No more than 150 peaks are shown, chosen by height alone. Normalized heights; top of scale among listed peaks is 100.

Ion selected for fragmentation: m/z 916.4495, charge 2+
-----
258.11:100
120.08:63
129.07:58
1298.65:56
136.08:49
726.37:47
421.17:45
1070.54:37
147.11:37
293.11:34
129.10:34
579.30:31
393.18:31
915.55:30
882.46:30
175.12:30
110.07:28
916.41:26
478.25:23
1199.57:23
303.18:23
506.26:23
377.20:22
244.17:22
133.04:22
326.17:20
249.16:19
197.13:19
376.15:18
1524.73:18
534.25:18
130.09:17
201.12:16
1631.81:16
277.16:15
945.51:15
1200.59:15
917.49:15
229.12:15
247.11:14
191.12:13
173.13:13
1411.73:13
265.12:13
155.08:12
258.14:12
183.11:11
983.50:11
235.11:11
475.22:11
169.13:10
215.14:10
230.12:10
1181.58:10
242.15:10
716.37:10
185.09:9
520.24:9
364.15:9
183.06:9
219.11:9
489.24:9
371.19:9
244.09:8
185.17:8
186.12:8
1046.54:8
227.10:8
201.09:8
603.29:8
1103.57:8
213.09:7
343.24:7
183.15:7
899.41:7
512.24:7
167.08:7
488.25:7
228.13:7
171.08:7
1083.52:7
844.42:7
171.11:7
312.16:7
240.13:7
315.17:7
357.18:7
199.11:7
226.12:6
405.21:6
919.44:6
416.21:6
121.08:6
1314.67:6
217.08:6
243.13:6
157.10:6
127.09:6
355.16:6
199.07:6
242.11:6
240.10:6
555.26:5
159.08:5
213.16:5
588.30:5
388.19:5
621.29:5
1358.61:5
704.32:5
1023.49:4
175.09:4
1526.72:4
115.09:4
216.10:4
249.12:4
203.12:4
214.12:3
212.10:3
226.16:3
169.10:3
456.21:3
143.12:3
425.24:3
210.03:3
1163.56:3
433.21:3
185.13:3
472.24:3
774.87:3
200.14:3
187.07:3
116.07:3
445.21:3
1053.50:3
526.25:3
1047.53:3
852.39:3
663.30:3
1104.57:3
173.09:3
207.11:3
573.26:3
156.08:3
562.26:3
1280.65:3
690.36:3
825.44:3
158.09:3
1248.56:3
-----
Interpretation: GAEYIVESTGVFTTTEK (very high)
Precursor error: -2.3 ppm
Backbone bonds with an ion: 14 of 16
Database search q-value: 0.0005
Measured neutral mass: 1830.884 Da
Residues the ladder does not order: G1-A2, T15-E16
Assigned peaks: y1 at 147.11 | y3 at 377.20 | y4 at 478.25 | y5 at 579.30 | y6 at 726.37 | y7 at 825.44 | y8 at 882.46 | y9 at 983.50 | y10 at 1070.54 | y11 at 1199.57 | y12 at 1298.65 | y13 at 1411.73 | b2 at 129.07 | b3 at 258.11 | b4 at 421.17 | b5 at 534.25 | y1-H2O at 129.10 | y1-NH3 at 130.09 | y2-H2O at 258.14 | y10-NH3 at 1053.50 | y11-H2O at 1181.58 | b3-H2O at 240.10 | a3 at 230.12 | a4 at 393.18 | a5 at 506.26 | internal-GV at 157.10 | internal-TG at 159.08 | internal-AE-CO at 173.09 | internal-IV-CO at 185.17 | internal-ES-H2O at 199.07 | internal-AE at 201.09 | internal-VE-CO at 201.12 | internal-IV at 213.16 | internal-ES at 217.08 | internal-VE at 229.12 | internal-FT at 249.12 | internal-YI-CO at 249.16 | internal-EY-CO at 265.12 | internal-YI at 277.16 | internal-EY at 293.11 | internal-AEY at 364.15 | internal-TGVF at 405.21 | immonium F at 120.08 | immonium Y at 136.08 | immonium F 13C at 121.08

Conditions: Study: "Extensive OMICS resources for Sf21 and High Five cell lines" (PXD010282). The study covers Spodoptera frugiperda and Trichoplusia ni. Conditions of this sample: strain: Sf21; material: cells; extract: tryptic peptides, high pH reversed-phase prefractionated; method: MaxQuant Andromeda peak list, HCD FTMS. enzyme=trypsin. Where isotope peaks gave a fragment's charge, it was converted to its singly charged m/z.